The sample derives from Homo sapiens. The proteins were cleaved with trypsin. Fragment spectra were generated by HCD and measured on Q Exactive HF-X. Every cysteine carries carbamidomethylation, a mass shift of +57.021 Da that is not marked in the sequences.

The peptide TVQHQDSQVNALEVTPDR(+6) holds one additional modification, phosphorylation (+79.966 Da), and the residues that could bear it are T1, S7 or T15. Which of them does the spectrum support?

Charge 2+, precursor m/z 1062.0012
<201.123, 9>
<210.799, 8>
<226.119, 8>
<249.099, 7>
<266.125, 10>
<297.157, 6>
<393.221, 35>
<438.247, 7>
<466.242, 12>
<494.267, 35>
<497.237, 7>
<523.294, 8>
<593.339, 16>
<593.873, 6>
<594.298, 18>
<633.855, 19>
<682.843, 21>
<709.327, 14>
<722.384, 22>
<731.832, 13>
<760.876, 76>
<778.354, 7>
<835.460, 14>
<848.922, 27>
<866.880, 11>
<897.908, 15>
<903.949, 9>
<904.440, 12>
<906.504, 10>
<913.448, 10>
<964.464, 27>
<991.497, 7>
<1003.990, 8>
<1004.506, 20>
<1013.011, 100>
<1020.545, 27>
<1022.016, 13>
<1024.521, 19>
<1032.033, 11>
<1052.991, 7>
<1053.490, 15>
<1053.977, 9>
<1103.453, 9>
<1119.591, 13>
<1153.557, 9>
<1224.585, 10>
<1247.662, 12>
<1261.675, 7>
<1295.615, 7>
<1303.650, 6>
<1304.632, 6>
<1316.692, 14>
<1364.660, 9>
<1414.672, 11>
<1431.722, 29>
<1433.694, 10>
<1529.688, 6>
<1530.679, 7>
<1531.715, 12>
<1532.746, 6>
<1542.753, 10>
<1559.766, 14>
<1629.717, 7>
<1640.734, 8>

b5 at 594.298, b6 at 709.327 and y15++ at 897.908 can be matched with the modification on S7, but not with it on T1. Ion(s) y4 at 494.267, y6 at 722.384 and y9 at 1020.545: match for S7, no match for T15. The modification is assigned to S7: TVQHQDS(ph)QVNALEVTPDR(+6).

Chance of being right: 0.99
Annotated peaks: b2 (201.123) | int QH (266.125) | y3 (393.221) | a4 (438.247) | b4 (466.242) | y4 (494.267) | y5 (593.339) | b5 (594.298) | b6 (709.327) | y6 (722.384) | b7-H3PO4 (778.354) | y7 (835.460) | y15-H3PO4++ (848.922) | y15++ (897.908) | y8 (906.504) | precursor-H3PO4++ (1013.011) | y9 (1020.545) | precursor-H2O++ (1052.991) | precursor-NH3++ (1053.490) | b9 (1103.453) | y10 (1119.591) | y11 (1247.662) | b12-H3PO4 (1303.650) | y12-H3PO4 (1316.692) | y12 (1414.672) | y13-H3PO4 (1431.722) | y13 (1529.688) | b13 (1530.679) | y14-H3PO4 (1559.766) | b14 (1629.717) | y14-NH3 (1640.734)